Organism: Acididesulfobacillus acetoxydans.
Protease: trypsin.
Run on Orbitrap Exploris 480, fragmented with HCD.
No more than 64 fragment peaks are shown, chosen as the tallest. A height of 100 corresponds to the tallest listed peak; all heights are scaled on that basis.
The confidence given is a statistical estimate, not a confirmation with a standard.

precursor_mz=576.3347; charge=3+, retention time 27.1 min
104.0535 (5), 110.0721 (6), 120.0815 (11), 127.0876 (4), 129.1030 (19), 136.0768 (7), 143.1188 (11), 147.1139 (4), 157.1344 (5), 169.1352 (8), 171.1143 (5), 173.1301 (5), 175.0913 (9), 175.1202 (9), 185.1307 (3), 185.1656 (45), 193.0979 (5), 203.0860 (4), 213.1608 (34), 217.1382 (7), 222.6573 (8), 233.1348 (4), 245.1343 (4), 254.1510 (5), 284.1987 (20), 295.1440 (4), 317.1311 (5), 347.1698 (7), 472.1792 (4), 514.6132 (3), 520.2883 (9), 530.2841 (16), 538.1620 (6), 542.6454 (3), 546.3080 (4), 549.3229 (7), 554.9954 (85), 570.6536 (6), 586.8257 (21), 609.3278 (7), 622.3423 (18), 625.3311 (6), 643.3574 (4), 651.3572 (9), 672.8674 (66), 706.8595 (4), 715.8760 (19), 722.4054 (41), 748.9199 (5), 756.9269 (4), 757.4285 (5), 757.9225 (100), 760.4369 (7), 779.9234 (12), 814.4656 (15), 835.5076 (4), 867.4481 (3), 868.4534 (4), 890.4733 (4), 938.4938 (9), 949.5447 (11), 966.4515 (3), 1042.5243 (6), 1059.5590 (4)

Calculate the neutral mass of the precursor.
M = (m/z − 1.00728) × 3 = 1725.982 Da.

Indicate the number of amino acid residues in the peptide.
17 amino acid residues.

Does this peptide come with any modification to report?
None to report.

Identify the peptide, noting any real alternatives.
VLAVTALGGTLAEARER [99%]

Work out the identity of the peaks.
143.1188: int. AV-CO; 157.1344: int. LA-CO; 171.1143: int. AV; 175.1202: y1; 185.1307: int. LA; 185.1656: a2; 213.1608: b2; 284.1987: b3; 530.2841: y10 2+; 586.8257: y11 2+; 622.3423: y12 2+; 672.8674: y13 2+; 722.4054: y14 2+; 748.9199: y15-H2O 2+; 757.9225: y15 2+; 814.4656: y16 2+; 1042.5243: y10-NH3; 1059.5590: y10

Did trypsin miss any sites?
1, located after R15.

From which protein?
Phosphoribosylamine--glycine ligase (purD, A0A8S0WN31), residues 378 to 394.

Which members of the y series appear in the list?
y1, y10, y11, y12, y13, y14, y15 and y16.